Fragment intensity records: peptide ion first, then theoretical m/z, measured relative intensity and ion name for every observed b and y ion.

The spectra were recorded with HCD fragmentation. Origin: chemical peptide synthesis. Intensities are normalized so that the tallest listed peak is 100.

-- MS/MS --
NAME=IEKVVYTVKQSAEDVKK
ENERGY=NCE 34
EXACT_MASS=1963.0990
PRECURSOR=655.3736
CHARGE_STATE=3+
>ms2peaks
147.113:82 [y1+]
243.134:82 [b2+]
275.208:97 [y2+]
371.229:35 [b3+]
374.276:72 [y3+]
452.740:6 [y8++]
470.297:89 [b4+]
489.303:35 [y4+]
516.788:38 [y9++]
566.322:18 [y10++]
569.366:28 [b5+]
594.853:6 [b10++]
616.846:28 [y11++]
618.346:20 [y5+]
689.383:47 [y6+]
698.378:66 [y12++]
732.429:14 [b6+]
747.912:92 [y13++]
776.415:97 [y7+]
795.922:13 [b14++]
797.446:100 [y14++]
833.477:18 [b7+]
861.493:76 [y15++]
904.473:84 [y8+]
926.015:40 [y16++]
932.545:11 [b8+]
1032.568:78 [y9+]
1131.637:22 [y10+]
1232.684:35 [y11+]
1395.748:25 [y12+]
1494.816:10 [y13+]

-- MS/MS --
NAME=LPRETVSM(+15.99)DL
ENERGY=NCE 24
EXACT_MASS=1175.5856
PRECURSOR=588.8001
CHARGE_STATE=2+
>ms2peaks
132.102:4 [y1+]
211.144:1 [b2+]
247.129:24 [y2+]
367.245:3 [b3+]
392.222:2 [b7++]
394.164:12 [y3+]
465.739:9 [b8++]
481.196:22 [y4+]
496.288:3 [b4+]
523.253:100 [b9++]
532.258:20 [y9++]
597.336:7 [b5+]
696.404:51 [b6+]
783.436:20 [b7+]
930.471:29 [b8+]
966.456:3 [y8+]
1045.498:17 [b9+]
1063.509:8 [y9+]

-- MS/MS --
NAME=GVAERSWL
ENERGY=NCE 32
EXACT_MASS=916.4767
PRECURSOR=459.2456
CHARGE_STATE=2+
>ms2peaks
132.102:7 [y1+]
157.097:15 [b2+]
228.134:2 [b3+]
318.181:1 [y2+]
513.278:1 [b5+]
561.314:8 [y4+]
600.310:3 [b6+]
690.357:16 [y5+]
761.394:100 [y6+]
786.389:5 [b7+]

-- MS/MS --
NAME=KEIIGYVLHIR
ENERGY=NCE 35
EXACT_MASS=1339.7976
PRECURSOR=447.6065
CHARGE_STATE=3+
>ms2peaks
175.119:25 [y1+]
213.135:26 [y3++]
258.145:7 [b2+]
269.677:16 [y4++]
271.171:4 [b5++]
288.203:26 [y2+]
319.211:8 [y5++]
371.229:10 [b3+]
400.742:6 [y6++]
425.262:88 [y3+]
429.253:14 [y7++]
484.313:3 [b4+]
485.795:11 [y8++]
538.346:100 [y4+]
541.334:18 [b5+]
542.337:7 [y9++]
606.859:2 [y10++]
637.414:34 [y5+]
704.398:25 [b6+]
800.478:11 [y6+]
803.466:10 [b7+]
857.499:61 [y7+]
916.550:2 [b8+]
970.583:21 [y8+]

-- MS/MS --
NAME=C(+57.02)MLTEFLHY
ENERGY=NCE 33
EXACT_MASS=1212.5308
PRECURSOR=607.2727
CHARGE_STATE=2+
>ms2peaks
182.081:11 [y1+]
292.078:70 [b2+]
319.140:100 [y2+]
405.162:25 [b3+]
432.224:20 [y3+]
579.293:18 [y4+]
708.335:17 [y5+]
809.383:56 [y6+]
922.467:70 [y7+]
1053.507:9 [y8+]

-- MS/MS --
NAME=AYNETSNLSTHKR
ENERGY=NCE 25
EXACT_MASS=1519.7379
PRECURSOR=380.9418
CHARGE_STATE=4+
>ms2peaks
147.429:1 [y3+++]
175.119:20 [y1+]
220.640:6 [y3++]
235.108:17 [b2+]
247.817:2 [y6+++]
271.164:8 [y4++]
303.214:8 [y2+]
314.680:32 [y5++]
314.842:2 [y8+++]
349.151:18 [b3+]
371.222:43 [y6++]
428.243:61 [y7++]
440.273:13 [y3+]
471.759:100 [y8++]
478.193:12 [b4+]
522.283:17 [y9++]
541.320:18 [y4+]
579.241:5 [b5+]
586.805:5 [y10++]
628.353:53 [y5+]
643.826:2 [y11++]
741.437:9 [y6+]
780.316:1 [b7+]
855.480:1 [y7+]

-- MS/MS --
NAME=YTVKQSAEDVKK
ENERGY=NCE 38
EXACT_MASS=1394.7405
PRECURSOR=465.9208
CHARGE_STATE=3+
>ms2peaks
147.113:60 [y1+]
265.118:40 [b2+]
275.208:100 [y2+]
374.276:67 [y3+]
489.303:33 [y4+]
516.788:27 [y9++]
618.346:27 [y5+]
620.340:7 [b5+]
689.383:20 [y6+]
776.415:47 [y7+]
904.473:27 [y8+]
1032.568:20 [y9+]

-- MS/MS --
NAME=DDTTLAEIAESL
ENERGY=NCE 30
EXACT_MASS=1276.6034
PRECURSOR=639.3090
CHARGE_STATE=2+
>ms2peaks
132.102:55 [y1+]
219.134:100 [y2+]
231.061:18 [b2+]
332.109:11 [b3+]
348.177:10 [y3+]
419.214:10 [y4+]
433.157:6 [b4+]
532.298:10 [y5+]
546.241:9 [b5+]
617.278:15 [b6+]
746.320:21 [b7+]
859.404:7 [b8+]
930.441:4 [b9+]

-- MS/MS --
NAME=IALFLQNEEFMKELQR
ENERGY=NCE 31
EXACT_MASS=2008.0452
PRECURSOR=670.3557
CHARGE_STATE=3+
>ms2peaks
175.119:11 [y1+]
185.128:69 [b2+]
298.213:26 [b3+]
416.262:10 [y3+]
445.281:5 [b4+]
476.258:4 [y7++]
545.304:17 [y4+]
662.322:35 [y10++]
673.399:11 [y5+]
726.351:54 [y11++]
782.893:100 [y12++]
804.440:17 [y6+]
856.427:94 [y13++]
912.969:41 [y14++]
948.488:38 [y15++]
951.508:20 [y7+]
1080.551:22 [y8+]
1209.593:11 [y9+]
1323.636:21 [y10+]